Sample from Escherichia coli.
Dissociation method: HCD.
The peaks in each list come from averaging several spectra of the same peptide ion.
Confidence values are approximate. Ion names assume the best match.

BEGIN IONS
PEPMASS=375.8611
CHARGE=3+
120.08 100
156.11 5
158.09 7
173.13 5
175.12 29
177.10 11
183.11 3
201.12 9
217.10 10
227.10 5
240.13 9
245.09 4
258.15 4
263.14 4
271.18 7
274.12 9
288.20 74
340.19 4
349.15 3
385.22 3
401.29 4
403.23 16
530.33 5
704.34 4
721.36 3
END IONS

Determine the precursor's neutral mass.
1124.561 Da, the result of (m/z minus 1.00728) times 3.

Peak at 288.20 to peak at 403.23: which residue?
With a residue mass of 115.03, aspartate (D) matches the gap of 115.03.

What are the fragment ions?
m/z 175.12: y1 +R
m/z 288.20: y2 +L
m/z 403.23: y3 +D
m/z 721.36: y6 +GNF
m/z 201.12: b2 +LS
m/z 258.15: b3 +G
m/z 158.09: y1-NH3
m/z 271.18: y2-NH3
m/z 385.22: y3-H2O
m/z 704.34: y6-NH3
m/z 183.11: b2-H2O
m/z 240.13: b3-H2O
m/z 173.13: a2
m/z 349.15: internal SGFG
m/z 120.08: immonium F

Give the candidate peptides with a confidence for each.
1. LSGFGNFDLR (confidence 99%)

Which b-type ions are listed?
b2 and b3.

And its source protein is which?
Integration host factor subunit alpha (ihfA, P0A6X7), residues 46 to 55.